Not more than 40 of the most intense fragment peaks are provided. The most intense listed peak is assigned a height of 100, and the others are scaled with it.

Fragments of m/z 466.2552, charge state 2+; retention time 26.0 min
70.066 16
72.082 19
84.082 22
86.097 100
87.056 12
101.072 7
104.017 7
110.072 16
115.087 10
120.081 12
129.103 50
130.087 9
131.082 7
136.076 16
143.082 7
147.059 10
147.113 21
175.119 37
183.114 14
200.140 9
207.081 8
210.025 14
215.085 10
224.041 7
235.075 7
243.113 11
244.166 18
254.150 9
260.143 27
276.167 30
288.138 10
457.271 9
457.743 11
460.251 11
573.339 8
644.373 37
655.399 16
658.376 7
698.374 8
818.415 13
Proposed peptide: LC[+71.0371]AINQAK
Chance of being right: 0.90
Mods: propionamide on C2 | Monoisotopic mass: 930.4957 Da | Mass error: +0.2 ppm | Bonds covered: 5 of 7 | From protein: fructose-bisphosphate aldolase (FBA1, D7FPZ7) | Neutral mass: 930.496 Da
Fragment matches: 84.082 = imm(K-NH3), 86.097 = imm(L/I), 87.056 = imm(N), 101.072 = imm(Q), 129.103 = y1-H2O+, 130.087 = y1-NH3+, 147.113 = y1+, 200.140 = y2-H2O+, 260.143 = a2+, 288.138 = b2+, 457.743 = parent-NH3++, 460.251 = y4+, 573.339 = y5+, 644.373 = y6+, 818.415 = y7+

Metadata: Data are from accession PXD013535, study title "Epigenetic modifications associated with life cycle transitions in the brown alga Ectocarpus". Biological source: Ectocarpus siliculosus. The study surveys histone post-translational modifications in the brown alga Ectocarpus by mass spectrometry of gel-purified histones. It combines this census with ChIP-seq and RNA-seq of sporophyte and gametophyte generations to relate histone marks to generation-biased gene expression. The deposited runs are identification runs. The sample: strain: Ec32; material: histones from isolated nuclei; extract: acid-extracted histones, SDS-PAGE gel band, protease digest. For digestion, trypsin was used. Data were collected with HCD fragmentation on Q Exactive HF-X.